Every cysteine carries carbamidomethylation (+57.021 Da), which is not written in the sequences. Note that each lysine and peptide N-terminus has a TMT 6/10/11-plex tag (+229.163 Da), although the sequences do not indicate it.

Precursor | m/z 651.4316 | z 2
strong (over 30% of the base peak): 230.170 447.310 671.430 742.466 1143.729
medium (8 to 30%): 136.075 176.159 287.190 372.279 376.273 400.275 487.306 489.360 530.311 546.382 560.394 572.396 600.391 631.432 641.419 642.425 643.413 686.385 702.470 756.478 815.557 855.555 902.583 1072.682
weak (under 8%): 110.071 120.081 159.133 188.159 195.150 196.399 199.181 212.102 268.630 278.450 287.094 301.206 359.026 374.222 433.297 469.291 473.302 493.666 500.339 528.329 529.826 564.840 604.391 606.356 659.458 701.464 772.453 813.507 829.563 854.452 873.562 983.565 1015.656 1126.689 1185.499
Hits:
  GSVGILGLK, probability 99%
Mods: only the fixed ones; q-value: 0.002; Taxon: Gallus gallus; Observed mass: 1300.849 Da; Order not shown by the fragments: none
Matched peaks:
230.17,whole tag
376.27,y1
642.43,parent-18^2
287.19,b1
546.38,y3
530.31,b4
756.48,b6
489.36,y2
659.46,y4
813.51,b7
374.22,b2
1015.66,y8
829.56,y6
Looks chimeric with: GQILMPNIGYGSNK/3 at m/z 650.70, with b3 528.33, b4 641.42, b5 772.45, y6 854.45

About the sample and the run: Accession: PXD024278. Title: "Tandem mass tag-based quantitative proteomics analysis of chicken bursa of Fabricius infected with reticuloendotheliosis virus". The analysed material came from Gallus gallus. Digestion protease: trypsin. Tandem mass spectra were obtained on Q Exactive Plus by means of HCD fragmentation.